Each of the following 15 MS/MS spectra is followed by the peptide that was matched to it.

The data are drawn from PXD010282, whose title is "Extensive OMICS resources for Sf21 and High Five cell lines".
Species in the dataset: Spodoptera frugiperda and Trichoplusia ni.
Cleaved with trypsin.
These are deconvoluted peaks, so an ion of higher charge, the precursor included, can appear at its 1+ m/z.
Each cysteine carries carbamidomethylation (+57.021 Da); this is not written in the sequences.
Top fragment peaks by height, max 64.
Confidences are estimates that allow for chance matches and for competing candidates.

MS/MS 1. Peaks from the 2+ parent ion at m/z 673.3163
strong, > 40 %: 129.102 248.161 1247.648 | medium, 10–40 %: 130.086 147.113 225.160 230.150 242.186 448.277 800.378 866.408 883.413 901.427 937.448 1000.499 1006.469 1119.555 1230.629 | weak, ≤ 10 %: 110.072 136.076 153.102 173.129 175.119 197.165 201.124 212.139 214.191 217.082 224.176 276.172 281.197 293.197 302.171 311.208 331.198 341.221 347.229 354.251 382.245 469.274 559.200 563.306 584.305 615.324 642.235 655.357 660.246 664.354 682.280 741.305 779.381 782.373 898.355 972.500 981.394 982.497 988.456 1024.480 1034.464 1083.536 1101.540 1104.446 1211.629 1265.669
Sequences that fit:
  NGEAYFTDTISK (probable)
Explained peaks: y1-H2O 129.102 | y1-NH3 130.086 | Y immonium 136.076 | y1 147.113 | y3 347.229 | y4 448.277 | y5 563.306 | y6 664.354 | b6 682.280 | b8 898.355 | b9-H2O 981.394

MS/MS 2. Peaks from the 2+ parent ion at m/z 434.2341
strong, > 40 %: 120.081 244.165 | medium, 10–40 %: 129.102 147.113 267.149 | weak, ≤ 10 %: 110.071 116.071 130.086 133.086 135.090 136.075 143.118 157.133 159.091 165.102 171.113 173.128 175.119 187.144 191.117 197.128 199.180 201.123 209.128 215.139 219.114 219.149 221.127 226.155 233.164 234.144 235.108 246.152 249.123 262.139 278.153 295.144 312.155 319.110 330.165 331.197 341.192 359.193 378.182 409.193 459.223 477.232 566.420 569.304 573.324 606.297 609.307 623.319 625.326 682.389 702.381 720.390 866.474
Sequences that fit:
  FFTLDPK (secure)
Explained peaks: F immonium 120.081 | y1-H2O 129.102 | y1-NH3 130.086 | y1 147.113 | TL-CO internal 187.144 | TL-H2O internal 197.128 | TL internal 215.139 | FT-CO internal 221.127 | y2-H2O 226.155 | y2 244.165 | FT internal 249.123 | a2 267.149 | b2 295.144 | TLD-H2O internal 312.155 | TLD internal 330.165 | y3 359.193 | b3-H2O 378.182 | FTLD internal 477.232 | y5 573.324 | b5-H2O 606.297 | y6-H2O 702.381 | y6 720.390

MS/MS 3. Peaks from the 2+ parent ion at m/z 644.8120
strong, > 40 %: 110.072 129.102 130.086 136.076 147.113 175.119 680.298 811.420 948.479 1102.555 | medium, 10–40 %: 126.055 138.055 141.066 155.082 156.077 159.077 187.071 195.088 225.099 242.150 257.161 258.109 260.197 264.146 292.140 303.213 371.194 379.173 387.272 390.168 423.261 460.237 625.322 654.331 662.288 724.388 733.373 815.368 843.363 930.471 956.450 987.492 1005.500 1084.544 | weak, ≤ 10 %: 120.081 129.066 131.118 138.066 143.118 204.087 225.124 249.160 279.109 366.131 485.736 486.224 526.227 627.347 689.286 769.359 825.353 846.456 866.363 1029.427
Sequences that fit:
  GEPGHSVSDYLK (secure)
Explained peaks: H immonium 110.072 | y1-H2O 129.102 | y1-NH3 130.086 | Y immonium 136.076 | y1 147.113 | PG internal 155.082 | a2 159.077 | b2 187.071 | GH internal 195.088 | HS internal 225.099 | y2 260.197 | PGH internal 292.140 | SDY internal 366.131 | PGHS internal 379.173 | y3 423.261 | y5 625.322 | y6 724.388 | y7 811.420 | b9 866.363 | y8-H2O 930.471 | y8 948.479 | y9-H2O 987.492 | y9 1005.500 | b10 1029.427 | y10-H2O 1084.544 | y10 1102.555

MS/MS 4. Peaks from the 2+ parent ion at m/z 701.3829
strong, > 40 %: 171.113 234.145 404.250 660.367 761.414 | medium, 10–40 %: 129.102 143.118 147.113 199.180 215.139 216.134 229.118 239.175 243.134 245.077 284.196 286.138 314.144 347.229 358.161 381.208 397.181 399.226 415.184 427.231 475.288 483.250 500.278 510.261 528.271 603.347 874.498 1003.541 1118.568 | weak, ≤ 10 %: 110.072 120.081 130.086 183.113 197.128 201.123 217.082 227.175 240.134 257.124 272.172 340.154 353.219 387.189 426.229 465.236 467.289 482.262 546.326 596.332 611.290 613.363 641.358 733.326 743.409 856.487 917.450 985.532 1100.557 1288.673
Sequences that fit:
  LGLDELTGGAAGISK (secure)
Explained peaks: y1-H2O 129.102 | y1-NH3 130.086 | a2 143.118 | y1 147.113 | b2 171.113 | IS-H2O internal 183.113 | LT-H2O internal 197.128 | IS internal 201.123 | LT internal 215.139 | y2-H2O 216.134 | DE-CO internal 217.082 | LD internal 229.118 | y2 234.145 | EL internal 243.134 | DE internal 245.077 | GGAA internal 257.124 | b3 284.196 | GLD internal 286.138 | y3 347.229 | LDE internal 358.161 | y9²⁺ 381.208 | b4 399.226 | y4 404.250 | GLDE internal 415.184 | y5 475.288 | b5 528.271 | y6 546.326 | y7 603.347 | y8 660.367 | y9-H2O 743.409 | y9 761.414 | y10-H2O 856.487 | y10 874.498 | y11-H2O 985.532 | y11 1003.541 | y12-H2O 1100.557 | y12 1118.568 | y14 1288.673

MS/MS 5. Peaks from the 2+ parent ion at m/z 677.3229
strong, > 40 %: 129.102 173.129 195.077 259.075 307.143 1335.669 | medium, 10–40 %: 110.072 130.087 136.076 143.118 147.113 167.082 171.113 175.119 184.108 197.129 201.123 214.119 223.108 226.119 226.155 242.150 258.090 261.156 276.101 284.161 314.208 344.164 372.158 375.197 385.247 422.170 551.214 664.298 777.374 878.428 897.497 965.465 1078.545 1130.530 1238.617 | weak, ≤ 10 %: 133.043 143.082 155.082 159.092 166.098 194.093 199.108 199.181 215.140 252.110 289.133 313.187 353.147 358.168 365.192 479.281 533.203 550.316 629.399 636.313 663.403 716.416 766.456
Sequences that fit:
  QM(+15.99)LSTLLEDCK (secure)
Explained peaks: y1-H2O 129.102 | y1-NH3 130.087 | C(cam) immonium 133.043 | y1 147.113 | b2-H2O 258.090 | b2-NH3 259.075 | b2 276.101 | y2-H2O 289.133 | y2 307.143 | b3-NH3 372.158 | y3 422.170 | y4-H2O 533.203 | y4 551.214 | y5 664.298 | y6 777.374 | y7 878.428 | y8 965.465 | y9 1078.545

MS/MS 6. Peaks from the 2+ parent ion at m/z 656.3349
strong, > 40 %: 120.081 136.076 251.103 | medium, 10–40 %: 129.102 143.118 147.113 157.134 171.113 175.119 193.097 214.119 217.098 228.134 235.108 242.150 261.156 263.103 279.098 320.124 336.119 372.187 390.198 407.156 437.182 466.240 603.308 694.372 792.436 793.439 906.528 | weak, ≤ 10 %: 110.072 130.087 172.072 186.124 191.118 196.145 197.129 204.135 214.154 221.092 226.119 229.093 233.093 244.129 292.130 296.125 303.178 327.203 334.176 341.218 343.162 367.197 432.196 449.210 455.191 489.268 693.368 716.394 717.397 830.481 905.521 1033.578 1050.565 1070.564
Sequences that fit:
  FDGYLLNVENK (secure)
Explained peaks: F immonium 120.081 | y1-H2O 129.102 | y1-NH3 130.087 | Y immonium 136.076 | y1 147.113 | a2 235.108 | y2-NH3 244.129 | y2 261.156 | b2 263.103 | a3 292.130 | b3 320.124 | LNV internal 327.203 | GYL internal 334.176 | DGY internal 336.119 | LLN internal 341.218 | NVE internal 343.162 | y3-H2O 372.187 | y3 390.198 | y4 489.268 | y5 603.308 | y6 716.394

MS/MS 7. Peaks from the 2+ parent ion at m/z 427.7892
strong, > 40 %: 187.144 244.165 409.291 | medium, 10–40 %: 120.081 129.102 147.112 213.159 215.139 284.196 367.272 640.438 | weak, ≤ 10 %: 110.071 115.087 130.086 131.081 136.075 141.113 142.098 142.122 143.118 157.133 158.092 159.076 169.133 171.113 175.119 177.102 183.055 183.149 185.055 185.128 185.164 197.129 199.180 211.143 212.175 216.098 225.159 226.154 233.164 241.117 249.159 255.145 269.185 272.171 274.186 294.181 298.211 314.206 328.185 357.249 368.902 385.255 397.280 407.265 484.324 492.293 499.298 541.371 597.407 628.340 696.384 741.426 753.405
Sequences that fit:
  TIVLALPK (probable)
Explained peaks: y1-H2O 129.102 | y1-NH3 130.086 | y1 147.112 | LA-CO internal 157.133 | LP-CO internal 183.149 | LA internal 185.128 | IV-CO internal 185.164 | a2 187.144 | b2-H2O 197.129 | LP internal 211.143 | IV internal 213.159 | b2 215.139 | y2-H2O 226.154 | y2 244.165 | VLA internal 284.196 | LAL internal 298.211 | b3 314.206 | y3 357.249 | IVLA internal 397.280 | y5 541.371 | y6 640.438

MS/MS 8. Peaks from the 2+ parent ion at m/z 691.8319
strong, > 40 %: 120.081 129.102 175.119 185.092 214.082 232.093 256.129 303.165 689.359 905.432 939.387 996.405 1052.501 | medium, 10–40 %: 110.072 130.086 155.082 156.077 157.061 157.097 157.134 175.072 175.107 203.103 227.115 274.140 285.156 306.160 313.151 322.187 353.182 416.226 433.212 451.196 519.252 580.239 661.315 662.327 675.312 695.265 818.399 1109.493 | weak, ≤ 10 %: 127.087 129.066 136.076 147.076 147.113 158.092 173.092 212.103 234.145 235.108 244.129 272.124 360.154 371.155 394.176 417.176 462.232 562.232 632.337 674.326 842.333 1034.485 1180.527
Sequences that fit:
  SSGVFSEGLGSAER (secure)
Explained peaks: F immonium 120.081 | a2 147.076 | b2-H2O 157.061 | y1-NH3 158.092 | b2 175.072 | y1 175.119 | b3-H2O 214.082 | b3 232.093 | SGV internal 244.129 | b4-H2O 313.151 | y4 462.232 | y5 519.252 | y6 632.337 | y7 689.359 | y8 818.399 | y9 905.432 | y10-H2O 1034.485 | y10 1052.501

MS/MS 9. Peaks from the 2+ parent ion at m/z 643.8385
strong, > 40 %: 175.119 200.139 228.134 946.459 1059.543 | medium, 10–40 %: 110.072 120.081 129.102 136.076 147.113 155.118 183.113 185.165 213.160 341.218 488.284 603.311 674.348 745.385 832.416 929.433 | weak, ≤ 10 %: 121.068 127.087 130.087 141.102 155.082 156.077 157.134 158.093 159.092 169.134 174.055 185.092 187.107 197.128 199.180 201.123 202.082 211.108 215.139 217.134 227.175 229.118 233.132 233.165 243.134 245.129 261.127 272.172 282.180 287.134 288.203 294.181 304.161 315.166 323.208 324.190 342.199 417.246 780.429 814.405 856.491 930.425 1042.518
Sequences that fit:
  NLLNSAADAIER (secure)
Explained peaks: y1-NH3 158.093 | y1 175.119 | LL-CO internal 199.180 | a2 200.139 | NS internal 202.082 | b2-NH3 211.108 | IE-CO internal 215.139 | LL internal 227.175 | b2 228.134 | IE internal 243.134 | y2-NH3 287.134 | y2 304.161 | LNS internal 315.166 | b3-H2O 323.208 | b3-NH3 324.190 | b3 341.218 | y3 417.246 | y4 488.284 | y5 603.311 | y6 674.348 | y7 745.385 | y8-H2O 814.405 | y8 832.416 | y9-NH3 929.433 | y9 946.459 | y10-NH3 1042.518 | y10 1059.543

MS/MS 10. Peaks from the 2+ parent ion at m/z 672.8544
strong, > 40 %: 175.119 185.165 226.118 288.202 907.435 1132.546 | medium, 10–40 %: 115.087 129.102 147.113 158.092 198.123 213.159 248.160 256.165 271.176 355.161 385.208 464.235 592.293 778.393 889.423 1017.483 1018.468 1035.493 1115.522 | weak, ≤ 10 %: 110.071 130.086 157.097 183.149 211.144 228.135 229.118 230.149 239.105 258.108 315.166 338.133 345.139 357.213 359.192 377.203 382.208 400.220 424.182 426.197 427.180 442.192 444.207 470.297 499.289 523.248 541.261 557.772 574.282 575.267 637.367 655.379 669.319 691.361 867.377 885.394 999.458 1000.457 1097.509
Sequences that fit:
  VLPQESVQSETK (secure)
Explained peaks: y1-H2O 129.102 | y1-NH3 130.086 | y1 147.113 | LP-CO internal 183.149 | a2 185.165 | PQ-CO internal 198.123 | LP internal 211.144 | b2 213.159 | PQ internal 226.118 | VQ internal 228.135 | y2-H2O 230.149 | y2 248.160 | QE internal 258.108 | SVQ internal 315.166 | QES internal 345.139 | PQE internal 355.161 | y3-H2O 359.192 | y3 377.203 | PQES internal 442.192 | QESV internal 444.207 | y4 464.235 | PQESV internal 541.261 | y10-H2O²⁺ 557.772 | y5-H2O 574.282 | y5-NH3 575.267 | y5 592.293 | PQESVQ internal 669.319 | y6 691.361 | y7 778.393 | y8-H2O 889.423 | y8 907.435 | y9-H2O 1017.483 | y9-NH3 1018.468 | y9 1035.493 | y10-NH3 1115.522 | y10 1132.546

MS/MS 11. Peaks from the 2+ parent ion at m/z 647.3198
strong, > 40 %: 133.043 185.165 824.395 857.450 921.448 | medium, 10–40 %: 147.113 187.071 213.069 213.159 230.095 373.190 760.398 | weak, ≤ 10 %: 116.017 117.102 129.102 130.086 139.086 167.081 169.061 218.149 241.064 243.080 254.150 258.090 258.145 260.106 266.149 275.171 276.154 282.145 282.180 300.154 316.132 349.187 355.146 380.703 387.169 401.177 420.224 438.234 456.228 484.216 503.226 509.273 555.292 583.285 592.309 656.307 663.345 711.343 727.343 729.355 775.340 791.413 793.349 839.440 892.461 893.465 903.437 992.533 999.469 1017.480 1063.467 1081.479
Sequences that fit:
  IVCPPAM(+15.99)AYGAK (secure)
Explained peaks: y1-H2O 129.102 | y1-NH3 130.086 | C(cam) immonium 133.043 | y1 147.113 | a2 185.165 | b2 213.159 | y2 218.149 | y3-NH3 258.145 | PPA internal 266.149 | y3 275.171 | PAM(+15.99) internal 316.132 | CPP internal 355.146 | b3 373.190 | PAM(+15.99)A internal 387.169 | y4-H2O 420.224 | y4 438.234 | y5 509.273 | y6-CH4SO 592.309 | y6 656.307 | y7-CH4SO 663.345 | y7 727.343 | y8-CH4SO 760.398 | y8 824.395 | y9-CH4SO 857.450 | y9 921.448 | y10-CH4SO 1017.480 | y10 1081.479

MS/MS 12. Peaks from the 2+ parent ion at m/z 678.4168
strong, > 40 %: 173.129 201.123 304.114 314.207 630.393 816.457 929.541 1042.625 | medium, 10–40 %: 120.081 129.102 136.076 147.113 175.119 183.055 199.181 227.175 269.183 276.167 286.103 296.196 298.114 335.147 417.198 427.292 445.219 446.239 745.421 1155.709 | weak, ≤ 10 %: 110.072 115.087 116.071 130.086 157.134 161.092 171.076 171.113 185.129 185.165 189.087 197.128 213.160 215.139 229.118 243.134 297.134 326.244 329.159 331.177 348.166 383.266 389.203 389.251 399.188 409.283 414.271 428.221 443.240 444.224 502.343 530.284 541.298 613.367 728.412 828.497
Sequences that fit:
  TVLLLADQLITR (secure)
Explained peaks: LA-CO internal 157.134 | a2 173.129 | y1 175.119 | LA internal 185.129 | VL-CO internal 185.165 | IT-H2O internal 197.128 | LL-CO internal 199.181 | b2 201.123 | VL internal 213.160 | IT internal 215.139 | LL internal 227.175 | y2 276.167 | b3-H2O 296.196 | b3 314.207 | VLL internal 326.244 | y3 389.251 | b4-H2O 409.283 | b4 427.292 | y5-NH3 613.367 | y5 630.393 | y6 745.421 | y7 816.457 | y8 929.541 | y9 1042.625 | y10 1155.709

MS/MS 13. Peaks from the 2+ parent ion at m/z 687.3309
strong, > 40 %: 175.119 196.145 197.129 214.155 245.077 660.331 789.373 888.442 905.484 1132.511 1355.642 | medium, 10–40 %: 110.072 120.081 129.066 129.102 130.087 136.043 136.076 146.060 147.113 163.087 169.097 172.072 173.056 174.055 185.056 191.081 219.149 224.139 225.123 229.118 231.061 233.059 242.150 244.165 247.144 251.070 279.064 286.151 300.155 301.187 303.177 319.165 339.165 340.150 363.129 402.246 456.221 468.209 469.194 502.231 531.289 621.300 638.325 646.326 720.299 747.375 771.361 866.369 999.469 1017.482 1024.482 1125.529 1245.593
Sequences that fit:
  QLDEVEEEVQR (secure)
Explained peaks: y1 175.119 | a2 214.155 | b2-H2O 224.139 | b2-NH3 225.123 | LD internal 229.118 | b2 242.150 | DE internal 245.077 | y2-NH3 286.151 | y2 303.177 | b3-H2O 339.165 | b3-NH3 340.150 | y3 402.246 | b4-H2O 468.209 | b4-NH3 469.194 | y4 531.289 | y5 660.331 | y6-H2O 771.361 | y6 789.373 | y7 888.442 | y8-H2O 999.469 | y8 1017.482 | y9 1132.511 | y10 1245.593

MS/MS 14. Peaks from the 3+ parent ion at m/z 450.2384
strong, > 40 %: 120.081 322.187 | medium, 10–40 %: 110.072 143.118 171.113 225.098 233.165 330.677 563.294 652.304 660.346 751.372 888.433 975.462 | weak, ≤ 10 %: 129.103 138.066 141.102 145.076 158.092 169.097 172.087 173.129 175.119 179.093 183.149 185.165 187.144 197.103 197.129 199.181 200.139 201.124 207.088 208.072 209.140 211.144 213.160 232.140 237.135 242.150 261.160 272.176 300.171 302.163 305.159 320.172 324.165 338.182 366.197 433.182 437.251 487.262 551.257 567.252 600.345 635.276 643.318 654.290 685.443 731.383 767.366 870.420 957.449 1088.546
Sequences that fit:
  FLISHVTNDFR (secure)
Explained peaks: H immonium 110.072 | F immonium 120.081 | y1-NH3 158.092 | IS-CO internal 173.129 | y1 175.119 | SH-CO internal 197.103 | IS internal 201.124 | SH-H2O internal 207.088 | HV-CO internal 209.140 | SH internal 225.098 | a2 233.165 | HV internal 237.135 | b2 261.160 | y2-NH3 305.159 | ISH-H2O internal 320.172 | y2 322.187 | SHV internal 324.165 | ISH internal 338.182 | ISHV internal 437.251 | y4 551.257 | y5-NH3 635.276 | y5 652.304 | y6 751.372 | y7-H2O 870.420 | y7 888.433 | y8-H2O 957.449 | y8 975.462 | y9 1088.546

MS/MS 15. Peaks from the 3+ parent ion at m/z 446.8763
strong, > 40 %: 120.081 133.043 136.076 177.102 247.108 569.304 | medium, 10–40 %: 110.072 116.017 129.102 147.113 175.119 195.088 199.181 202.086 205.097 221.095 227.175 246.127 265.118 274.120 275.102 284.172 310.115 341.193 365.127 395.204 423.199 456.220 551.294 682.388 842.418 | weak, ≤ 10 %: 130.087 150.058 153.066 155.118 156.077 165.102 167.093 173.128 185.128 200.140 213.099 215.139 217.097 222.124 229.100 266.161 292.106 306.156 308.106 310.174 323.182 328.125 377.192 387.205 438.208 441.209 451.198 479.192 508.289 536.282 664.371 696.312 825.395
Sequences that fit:
  EYGFCIIDGHK (secure)
Explained peaks: H immonium 110.072 | F immonium 120.081 | y1-H2O 129.102 | y1-NH3 130.087 | C(cam) immonium 133.043 | Y immonium 136.076 | y1 147.113 | GH-CO internal 167.093 | GF-CO internal 177.102 | GH internal 195.088 | II-CO internal 199.181 | GF internal 205.097 | II internal 227.175 | CI-CO internal 246.127 | a2 265.118 | y2-H2O 266.161 | CI internal 274.120 | b2-H2O 275.102 | y2 284.172 | FC internal 308.106 | DGH internal 310.115 | y3-H2O 323.182 | y3 341.193 | GFC internal 365.127 | CII internal 387.205 | IDGH internal 423.199 | y4-H2O 438.208 | y4 456.220 | b4-H2O 479.192 | y5-H2O 551.294 | y5 569.304 | y6-H2O 664.371 | y6 682.388 | y7-NH3 825.395 | y7 842.418